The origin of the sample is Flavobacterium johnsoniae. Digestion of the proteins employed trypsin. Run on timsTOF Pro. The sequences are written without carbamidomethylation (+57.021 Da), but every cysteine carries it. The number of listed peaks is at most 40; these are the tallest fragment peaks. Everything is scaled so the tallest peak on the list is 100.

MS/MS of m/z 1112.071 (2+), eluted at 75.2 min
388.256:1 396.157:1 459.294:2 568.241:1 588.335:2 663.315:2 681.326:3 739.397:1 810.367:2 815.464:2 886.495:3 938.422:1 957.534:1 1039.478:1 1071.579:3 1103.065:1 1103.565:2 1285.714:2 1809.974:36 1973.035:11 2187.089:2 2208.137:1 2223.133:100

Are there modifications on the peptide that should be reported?
No, none.

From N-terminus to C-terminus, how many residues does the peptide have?
21 residues in total.

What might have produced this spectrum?
YSYPGIEQTLNAANLEAAVAK
Reliability: 99%
Other candidates: none found

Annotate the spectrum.
388.26 y4; 396.16 b3-18; 459.29 y5; 568.24 b5; 588.34 y6; 663.32 b6-18; 681.33 b6; 810.37 b7; 815.46 y8; 886.50 y9; 938.42 b8; 957.53 y10; 1039.48 b9; 1071.58 y11; 1103.07 parent-18(2+); 1103.57 parent-17(2+); 1285.71 y13; 1809.97 y18; 1973.04 y19; 2223.13 parent

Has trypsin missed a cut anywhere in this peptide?
None.

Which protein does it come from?
RagB/SusD domain protein (Fjoh_0404, A5FMX2), residues 453 to 473.

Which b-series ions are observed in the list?
b5, b6, b7, b8 and b9.

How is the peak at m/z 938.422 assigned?
The ion b8 accounts for m/z 938.422: the first 8 residues (YSYPGIEQ), charge 1+.